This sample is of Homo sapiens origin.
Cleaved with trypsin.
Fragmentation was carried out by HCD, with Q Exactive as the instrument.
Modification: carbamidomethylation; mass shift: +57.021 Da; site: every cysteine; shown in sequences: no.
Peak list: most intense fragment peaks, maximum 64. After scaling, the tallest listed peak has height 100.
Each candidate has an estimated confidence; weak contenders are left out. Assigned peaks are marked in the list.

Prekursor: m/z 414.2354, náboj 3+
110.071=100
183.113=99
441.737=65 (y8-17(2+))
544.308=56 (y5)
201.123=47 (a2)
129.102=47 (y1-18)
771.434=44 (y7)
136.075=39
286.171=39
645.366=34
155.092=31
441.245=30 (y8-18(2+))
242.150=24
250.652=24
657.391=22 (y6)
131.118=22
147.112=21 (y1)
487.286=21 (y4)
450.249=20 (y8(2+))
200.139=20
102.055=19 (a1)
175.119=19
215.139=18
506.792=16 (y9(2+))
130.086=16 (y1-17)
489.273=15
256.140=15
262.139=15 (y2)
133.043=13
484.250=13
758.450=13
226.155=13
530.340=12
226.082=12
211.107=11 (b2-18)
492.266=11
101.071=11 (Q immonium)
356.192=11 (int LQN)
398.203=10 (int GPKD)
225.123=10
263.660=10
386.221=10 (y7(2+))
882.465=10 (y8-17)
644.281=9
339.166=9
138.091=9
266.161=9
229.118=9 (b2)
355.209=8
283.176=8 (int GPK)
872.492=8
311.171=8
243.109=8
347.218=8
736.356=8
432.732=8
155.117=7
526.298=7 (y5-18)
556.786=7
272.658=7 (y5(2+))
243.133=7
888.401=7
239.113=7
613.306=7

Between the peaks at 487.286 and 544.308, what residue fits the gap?
The peaks are 57.022 apart, matching glycine (G) with residue mass 57.021.

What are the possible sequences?
#1 EVLQNLGPKDK, probability 0.99

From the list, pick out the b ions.
b2.

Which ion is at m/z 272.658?
At m/z 272.658 the ion is y5(2+), which denotes the last 5 residues (GPKDK), charge 2+.